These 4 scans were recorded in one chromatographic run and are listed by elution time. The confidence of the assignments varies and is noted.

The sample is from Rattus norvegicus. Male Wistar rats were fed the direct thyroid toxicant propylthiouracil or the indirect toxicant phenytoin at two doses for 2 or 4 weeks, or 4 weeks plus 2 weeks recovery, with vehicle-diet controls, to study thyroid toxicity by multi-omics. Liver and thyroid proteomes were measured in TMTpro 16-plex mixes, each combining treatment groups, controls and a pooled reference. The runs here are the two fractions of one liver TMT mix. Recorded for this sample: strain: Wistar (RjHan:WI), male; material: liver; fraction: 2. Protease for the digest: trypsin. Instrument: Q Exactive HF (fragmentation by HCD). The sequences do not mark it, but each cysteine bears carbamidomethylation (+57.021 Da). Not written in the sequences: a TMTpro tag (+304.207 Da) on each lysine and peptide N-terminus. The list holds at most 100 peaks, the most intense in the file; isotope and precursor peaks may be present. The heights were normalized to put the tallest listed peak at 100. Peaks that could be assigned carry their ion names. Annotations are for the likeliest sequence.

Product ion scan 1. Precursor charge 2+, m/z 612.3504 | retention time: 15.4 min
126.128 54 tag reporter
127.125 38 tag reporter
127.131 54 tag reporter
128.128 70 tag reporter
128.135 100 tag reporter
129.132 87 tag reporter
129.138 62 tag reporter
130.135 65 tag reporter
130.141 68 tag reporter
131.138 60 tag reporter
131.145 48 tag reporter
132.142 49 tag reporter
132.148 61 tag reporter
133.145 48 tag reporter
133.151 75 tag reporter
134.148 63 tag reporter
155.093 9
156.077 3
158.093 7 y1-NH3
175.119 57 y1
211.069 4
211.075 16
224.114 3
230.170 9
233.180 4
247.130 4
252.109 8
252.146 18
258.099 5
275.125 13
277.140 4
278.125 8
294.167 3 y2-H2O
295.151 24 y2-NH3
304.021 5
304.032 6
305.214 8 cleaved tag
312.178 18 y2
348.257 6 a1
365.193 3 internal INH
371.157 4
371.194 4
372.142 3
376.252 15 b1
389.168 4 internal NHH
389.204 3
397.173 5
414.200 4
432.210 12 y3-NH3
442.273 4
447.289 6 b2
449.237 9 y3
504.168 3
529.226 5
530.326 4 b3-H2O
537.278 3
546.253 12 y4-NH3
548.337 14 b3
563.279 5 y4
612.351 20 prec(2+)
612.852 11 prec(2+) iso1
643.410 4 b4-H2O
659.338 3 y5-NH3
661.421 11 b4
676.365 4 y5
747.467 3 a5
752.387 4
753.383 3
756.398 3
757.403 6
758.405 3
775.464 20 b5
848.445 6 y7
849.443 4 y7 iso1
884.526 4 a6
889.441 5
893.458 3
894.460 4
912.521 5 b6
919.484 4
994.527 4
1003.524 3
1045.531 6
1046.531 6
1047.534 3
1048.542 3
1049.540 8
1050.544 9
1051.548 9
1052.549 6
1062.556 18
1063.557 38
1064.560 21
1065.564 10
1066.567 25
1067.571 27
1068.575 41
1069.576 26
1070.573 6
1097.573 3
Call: AATINHHR (99%)
Monoisotopic mass: 1222.6855 Da | Precursor mass error: +0.6 ppm | Share of listed intensity explained: 74% | Cleavages seen: 7 of 7 | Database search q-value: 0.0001

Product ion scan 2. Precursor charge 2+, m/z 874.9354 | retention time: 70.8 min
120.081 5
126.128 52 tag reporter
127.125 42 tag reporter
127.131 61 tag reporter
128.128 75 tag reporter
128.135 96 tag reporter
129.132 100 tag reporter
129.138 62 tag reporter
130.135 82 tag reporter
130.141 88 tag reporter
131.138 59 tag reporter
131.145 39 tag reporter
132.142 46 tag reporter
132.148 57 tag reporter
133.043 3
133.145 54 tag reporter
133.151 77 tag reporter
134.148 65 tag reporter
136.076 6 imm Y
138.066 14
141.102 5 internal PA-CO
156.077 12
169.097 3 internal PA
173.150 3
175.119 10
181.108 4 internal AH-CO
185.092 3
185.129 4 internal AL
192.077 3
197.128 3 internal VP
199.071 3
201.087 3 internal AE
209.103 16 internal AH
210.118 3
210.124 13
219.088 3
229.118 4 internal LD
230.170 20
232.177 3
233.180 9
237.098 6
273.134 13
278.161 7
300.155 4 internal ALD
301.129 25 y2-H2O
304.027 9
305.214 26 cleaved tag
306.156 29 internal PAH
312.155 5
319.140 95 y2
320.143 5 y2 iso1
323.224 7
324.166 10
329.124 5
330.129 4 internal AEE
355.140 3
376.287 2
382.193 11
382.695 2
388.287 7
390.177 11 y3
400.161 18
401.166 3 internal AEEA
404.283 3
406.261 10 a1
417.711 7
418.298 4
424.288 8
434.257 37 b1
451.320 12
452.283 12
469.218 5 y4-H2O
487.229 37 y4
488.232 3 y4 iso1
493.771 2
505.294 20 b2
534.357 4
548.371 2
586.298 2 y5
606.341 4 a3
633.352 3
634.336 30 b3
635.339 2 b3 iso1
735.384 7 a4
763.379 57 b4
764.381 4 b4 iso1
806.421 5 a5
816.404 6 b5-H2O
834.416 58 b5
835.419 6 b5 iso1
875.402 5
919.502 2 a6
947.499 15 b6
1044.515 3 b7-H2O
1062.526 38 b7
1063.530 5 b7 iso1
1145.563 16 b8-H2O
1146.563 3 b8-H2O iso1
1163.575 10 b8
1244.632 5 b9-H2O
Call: EAEEALDTVPAHY (99%)
Monoisotopic mass: 1747.8589 Da | Precursor mass error: -1.5 ppm | Share of listed intensity explained: 86% | Cleavages seen: 11 of 12 | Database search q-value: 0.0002

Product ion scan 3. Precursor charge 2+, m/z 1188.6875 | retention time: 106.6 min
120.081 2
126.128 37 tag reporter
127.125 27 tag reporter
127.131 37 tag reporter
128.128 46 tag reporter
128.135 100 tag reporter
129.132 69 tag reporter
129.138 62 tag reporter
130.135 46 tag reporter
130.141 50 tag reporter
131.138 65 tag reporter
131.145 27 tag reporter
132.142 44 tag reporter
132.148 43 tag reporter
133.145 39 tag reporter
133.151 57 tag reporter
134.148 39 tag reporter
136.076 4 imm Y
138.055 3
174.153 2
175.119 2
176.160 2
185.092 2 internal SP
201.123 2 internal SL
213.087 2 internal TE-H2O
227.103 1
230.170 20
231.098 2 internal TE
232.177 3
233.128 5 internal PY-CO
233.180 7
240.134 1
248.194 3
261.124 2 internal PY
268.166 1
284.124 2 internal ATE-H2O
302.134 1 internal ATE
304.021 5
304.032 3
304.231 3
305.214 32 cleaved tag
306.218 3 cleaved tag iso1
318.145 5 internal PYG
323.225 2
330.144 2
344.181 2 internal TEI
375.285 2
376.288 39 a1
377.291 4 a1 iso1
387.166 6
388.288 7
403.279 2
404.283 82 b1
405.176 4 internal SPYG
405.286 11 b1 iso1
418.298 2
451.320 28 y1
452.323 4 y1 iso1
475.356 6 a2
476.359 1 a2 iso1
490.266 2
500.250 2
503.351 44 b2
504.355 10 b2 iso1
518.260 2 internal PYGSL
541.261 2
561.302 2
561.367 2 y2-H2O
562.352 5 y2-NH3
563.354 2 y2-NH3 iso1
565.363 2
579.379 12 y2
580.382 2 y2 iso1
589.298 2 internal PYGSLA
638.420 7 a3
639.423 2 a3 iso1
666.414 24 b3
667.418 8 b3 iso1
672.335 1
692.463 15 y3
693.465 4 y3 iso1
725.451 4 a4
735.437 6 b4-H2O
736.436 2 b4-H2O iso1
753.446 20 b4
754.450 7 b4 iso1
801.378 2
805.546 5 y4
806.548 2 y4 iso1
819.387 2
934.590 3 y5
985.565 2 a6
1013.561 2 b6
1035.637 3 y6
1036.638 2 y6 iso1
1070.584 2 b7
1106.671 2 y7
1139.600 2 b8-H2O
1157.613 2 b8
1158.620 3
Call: VVYSPYGSLATEILQK (99%)
Monoisotopic mass: 2375.3597 Da | Precursor mass error: +0.3 ppm | Share of listed intensity explained: 93% | Cleavages seen: 14 of 15 | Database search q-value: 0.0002

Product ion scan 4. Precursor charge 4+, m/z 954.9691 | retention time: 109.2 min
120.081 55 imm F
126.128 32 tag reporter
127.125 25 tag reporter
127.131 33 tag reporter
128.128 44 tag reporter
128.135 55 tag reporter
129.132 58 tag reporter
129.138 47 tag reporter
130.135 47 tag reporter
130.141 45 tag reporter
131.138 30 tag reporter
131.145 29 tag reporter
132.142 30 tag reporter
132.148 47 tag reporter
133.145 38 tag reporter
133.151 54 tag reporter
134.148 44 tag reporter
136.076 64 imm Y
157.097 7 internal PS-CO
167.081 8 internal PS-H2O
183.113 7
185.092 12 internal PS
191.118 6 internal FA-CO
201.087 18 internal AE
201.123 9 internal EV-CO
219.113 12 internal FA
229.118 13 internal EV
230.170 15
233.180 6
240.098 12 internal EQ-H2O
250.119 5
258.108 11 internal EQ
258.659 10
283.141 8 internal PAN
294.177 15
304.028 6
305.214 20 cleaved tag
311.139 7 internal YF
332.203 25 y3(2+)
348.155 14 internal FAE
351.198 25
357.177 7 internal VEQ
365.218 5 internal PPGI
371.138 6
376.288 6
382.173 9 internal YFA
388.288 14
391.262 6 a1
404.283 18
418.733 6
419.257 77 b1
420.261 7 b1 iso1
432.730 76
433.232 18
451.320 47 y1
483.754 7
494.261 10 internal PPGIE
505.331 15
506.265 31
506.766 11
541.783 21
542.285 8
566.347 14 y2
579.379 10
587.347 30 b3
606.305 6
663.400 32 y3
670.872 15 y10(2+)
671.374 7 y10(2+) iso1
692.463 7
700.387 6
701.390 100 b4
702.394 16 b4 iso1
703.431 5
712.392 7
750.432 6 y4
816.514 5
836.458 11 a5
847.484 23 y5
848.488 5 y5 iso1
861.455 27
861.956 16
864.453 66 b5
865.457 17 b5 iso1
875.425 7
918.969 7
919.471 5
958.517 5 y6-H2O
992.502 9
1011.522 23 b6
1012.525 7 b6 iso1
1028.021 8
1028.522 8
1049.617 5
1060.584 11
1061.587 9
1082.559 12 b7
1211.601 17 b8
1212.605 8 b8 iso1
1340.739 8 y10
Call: NPANYFAEVEQMAFDPSNM[Oxidation]PPGIEPSPDK (55%); else NPANYFAEVEQM[Oxidation]AFDPSNMPPGIEPSPDK (45%)
Same sequence; the site is what is uncertain.